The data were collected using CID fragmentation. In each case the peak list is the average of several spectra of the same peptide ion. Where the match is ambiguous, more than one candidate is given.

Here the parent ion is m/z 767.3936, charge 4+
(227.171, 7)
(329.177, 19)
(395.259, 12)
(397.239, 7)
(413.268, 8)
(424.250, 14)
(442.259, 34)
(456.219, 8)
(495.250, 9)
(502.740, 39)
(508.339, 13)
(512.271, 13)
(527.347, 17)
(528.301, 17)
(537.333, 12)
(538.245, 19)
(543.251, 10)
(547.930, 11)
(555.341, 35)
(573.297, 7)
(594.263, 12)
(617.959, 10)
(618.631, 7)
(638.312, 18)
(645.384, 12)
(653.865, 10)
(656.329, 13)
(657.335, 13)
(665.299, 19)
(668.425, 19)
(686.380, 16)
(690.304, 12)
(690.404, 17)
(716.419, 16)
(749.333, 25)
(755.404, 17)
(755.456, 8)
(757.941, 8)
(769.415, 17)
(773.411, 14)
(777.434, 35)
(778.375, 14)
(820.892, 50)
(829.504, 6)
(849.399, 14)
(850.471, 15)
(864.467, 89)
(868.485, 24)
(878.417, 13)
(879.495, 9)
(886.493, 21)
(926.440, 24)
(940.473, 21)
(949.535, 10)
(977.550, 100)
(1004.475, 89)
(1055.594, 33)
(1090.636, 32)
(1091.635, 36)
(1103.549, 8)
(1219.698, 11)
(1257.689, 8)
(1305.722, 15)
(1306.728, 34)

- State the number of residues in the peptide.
  It has 27 residues.

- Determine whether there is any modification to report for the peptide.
  Yes. Modification(s): carbamidomethylation on C6 and oxidation on M25.

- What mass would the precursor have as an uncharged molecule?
  3065.545 Da, where the mass equals 4 times (m/z − 1.00728).

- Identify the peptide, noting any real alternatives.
  VLLSIC[Carbamidomethyl]SLLTDPNPDDPLVPEIAHM[Oxidation]YK (99%)

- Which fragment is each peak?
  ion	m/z
y_8	1004.475
y_14^2	820.892
y_8^2	502.740
b_8-H2O	868.485
y_16^2	926.440
b_8	886.493
y_8-CH4SO	940.473
internal-PDDPL	538.245
y_5	665.299
b_7-H2O	755.404
b_6	686.380
y_6	778.375
b_7	773.411
y_11^2	657.335
b_5-H2O	508.339
y_4	594.263
b_4-H2O	395.259
y_16^3	617.959
y_9	1103.549
b_4	413.268